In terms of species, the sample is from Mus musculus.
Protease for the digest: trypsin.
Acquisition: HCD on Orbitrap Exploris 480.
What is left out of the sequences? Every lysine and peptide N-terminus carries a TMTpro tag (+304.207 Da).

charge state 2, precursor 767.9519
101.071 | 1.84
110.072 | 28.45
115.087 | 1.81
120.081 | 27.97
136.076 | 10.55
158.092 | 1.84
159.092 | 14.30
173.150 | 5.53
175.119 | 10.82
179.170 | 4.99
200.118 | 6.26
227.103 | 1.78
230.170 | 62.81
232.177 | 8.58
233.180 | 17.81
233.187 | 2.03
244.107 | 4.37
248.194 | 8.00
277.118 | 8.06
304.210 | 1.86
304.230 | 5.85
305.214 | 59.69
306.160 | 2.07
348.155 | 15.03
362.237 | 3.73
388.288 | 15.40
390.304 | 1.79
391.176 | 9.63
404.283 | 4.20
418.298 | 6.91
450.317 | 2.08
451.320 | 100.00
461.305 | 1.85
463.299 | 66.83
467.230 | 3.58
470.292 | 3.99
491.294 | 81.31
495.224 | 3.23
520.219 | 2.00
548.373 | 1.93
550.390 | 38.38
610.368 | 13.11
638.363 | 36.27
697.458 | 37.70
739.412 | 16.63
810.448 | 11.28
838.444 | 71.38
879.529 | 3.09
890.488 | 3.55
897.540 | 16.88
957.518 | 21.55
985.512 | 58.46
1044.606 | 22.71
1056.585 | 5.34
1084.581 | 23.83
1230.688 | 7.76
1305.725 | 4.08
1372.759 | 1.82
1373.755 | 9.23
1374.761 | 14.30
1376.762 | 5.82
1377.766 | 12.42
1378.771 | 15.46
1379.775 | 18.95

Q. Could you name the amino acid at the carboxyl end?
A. K = lysine.

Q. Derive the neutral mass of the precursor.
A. It is 1533.889 Da, since (m/z − 1.00728) × 2 gives that value.

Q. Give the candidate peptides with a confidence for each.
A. WFEAFVK
Probability correct: 0.95

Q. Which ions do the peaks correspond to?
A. 120.081 = imm(F); 159.092 = imm(W); 277.118 = FE internal; 305.214 = intact tag; 348.155 = FEA internal; 451.320 = y1; 463.299 = a1; 491.294 = b1; 495.224 = FEAF internal; 550.390 = y2; 610.368 = a2; 638.363 = b2; 697.458 = y3; 739.412 = a3; 810.448 = a4; 838.444 = b4; 879.529 = y5-H2O; 897.540 = y5; 957.518 = a5; 985.512 = b5; 1044.606 = y6; 1056.585 = a6; 1084.581 = b6

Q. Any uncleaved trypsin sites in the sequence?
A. No missed sites.

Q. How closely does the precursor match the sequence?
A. Theoretical m/z = 767.9493, thus error = +3.4 ppm.